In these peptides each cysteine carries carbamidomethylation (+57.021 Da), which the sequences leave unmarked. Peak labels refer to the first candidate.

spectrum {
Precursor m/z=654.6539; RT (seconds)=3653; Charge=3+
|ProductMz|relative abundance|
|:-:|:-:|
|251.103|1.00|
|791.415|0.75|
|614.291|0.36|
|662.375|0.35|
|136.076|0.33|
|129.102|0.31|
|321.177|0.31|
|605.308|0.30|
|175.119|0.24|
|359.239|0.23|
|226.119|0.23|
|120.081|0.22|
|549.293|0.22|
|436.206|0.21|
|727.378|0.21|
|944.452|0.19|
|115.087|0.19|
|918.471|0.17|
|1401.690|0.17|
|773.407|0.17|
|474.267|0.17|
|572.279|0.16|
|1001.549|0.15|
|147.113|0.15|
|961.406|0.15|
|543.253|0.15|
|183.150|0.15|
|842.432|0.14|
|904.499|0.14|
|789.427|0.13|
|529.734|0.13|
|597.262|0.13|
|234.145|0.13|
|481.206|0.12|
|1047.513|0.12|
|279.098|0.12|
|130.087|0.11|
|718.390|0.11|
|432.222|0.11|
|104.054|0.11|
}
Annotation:
147.11,y1
234.15,y2
321.18,y3
436.21,y4
549.29,y5
662.38,y6
791.42,y7
904.50,y8
1001.55,y9
842.43,y15 2+
279.10,b2
961.41,b8
481.21,b8 2+
529.73,b9 2+
129.10,y1-H2O
130.09,y1-NH3
773.41,y7-H2O
251.10,a2
136.08,immonium Y
Shortlist:
1. DYSSHKENPLELLDSSK | firm
Modified residues: none | Elemental formula: C84H132N22O32 | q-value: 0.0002 | Taxon: Clostridioides difficile | Observed mass: 1960.940 Da | Order not fixed by the main ion series: D1-Y2, S3-N8

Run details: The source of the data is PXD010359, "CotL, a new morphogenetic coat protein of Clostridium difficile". The specimen is from Clostridioides difficile 630. Experimental condition: strain: 630; material: spores; extract: total spore proteins, urea 8 M. Peptides were generated by digestion with trypsin. Tandem mass spectra were obtained on Q Exactive HF by means of HCD fragmentation.